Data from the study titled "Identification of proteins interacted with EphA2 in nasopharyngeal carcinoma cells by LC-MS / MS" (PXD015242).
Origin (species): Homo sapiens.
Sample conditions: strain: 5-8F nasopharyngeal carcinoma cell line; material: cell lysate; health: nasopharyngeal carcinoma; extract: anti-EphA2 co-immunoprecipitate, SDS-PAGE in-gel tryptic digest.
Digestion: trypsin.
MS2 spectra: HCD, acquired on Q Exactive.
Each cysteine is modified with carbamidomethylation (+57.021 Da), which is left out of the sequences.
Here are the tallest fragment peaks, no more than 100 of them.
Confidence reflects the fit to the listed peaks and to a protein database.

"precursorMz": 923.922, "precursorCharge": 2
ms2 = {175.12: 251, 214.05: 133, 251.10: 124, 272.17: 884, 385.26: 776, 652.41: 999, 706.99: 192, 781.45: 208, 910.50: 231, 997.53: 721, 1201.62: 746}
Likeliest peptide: SYTM[+15.9949]M[+15.9949]GFSEEPGIIPR
Match probability: 0.99
Alternative assignments: n/a
Monoisotopic mass: 1845.8277 Da; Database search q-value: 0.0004; Protein: Kinesin-like protein KIF14 (KIF14, Q15058); Residues: 454-469; Residues whose order the peaks leave open: S1-Y2, T3-M5, G6-F7, P11-I13
Fragment matches: 652.41 [y(6)], 272.17 [y(2)], 385.26 [y(3)], 1201.62 [y(11)], 997.53 [y(9)], 175.12 [y(1)], 910.50 [y(8)], 781.45 [y(7)], 251.10 [b(2)]